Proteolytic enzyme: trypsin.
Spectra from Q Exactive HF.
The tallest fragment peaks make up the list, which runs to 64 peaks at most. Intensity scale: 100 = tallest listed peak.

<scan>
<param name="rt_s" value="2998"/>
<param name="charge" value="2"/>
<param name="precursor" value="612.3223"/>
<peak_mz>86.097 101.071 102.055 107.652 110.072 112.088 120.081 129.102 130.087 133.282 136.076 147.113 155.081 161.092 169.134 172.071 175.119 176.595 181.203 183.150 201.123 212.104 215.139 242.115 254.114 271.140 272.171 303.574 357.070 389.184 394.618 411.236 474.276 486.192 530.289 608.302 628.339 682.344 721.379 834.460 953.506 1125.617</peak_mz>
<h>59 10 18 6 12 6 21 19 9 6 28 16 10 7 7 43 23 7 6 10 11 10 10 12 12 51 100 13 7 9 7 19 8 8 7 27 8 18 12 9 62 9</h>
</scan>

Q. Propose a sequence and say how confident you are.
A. NGVPLDLQDPR [near certain, 99%]

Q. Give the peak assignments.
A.
175.119: y_1+
272.171: y_2+
628.339: y_5+
953.506: y_8+
172.071: b_2+
271.140: b_3+
254.114: b_3-NH3+
682.344: internal PLDLQD
86.097: L/I immonium
101.071: Q immonium
112.088: R-NH3 immonium

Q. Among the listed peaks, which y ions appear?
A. y1, y2, y5 and y8.